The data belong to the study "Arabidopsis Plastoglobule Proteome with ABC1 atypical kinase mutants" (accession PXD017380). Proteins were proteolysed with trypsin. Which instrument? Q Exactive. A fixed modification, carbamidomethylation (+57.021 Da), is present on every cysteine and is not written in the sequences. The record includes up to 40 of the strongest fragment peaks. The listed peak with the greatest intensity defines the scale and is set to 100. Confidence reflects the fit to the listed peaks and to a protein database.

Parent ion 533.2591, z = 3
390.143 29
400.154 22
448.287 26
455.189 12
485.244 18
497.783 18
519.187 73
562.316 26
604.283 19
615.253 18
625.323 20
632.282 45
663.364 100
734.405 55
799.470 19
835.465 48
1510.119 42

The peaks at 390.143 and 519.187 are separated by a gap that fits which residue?
It works out to 129.044, which fits glutamate (E) (residue mass 129.043).

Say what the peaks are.
y5+ = 562.316, y6+ +T = 663.364, y7+ +A = 734.405, y8+ +T = 835.465, b3+ +M(+15.99)QN = 390.143, b4+ +E = 519.187, b5+ +L = 632.282, b4-CH4SO+ = 455.189, b5-NH3+ = 615.253

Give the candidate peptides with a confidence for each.
M(+15.99)QNELMTATNSLTK
Reliability: 0.99

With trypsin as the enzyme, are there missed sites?
Zero.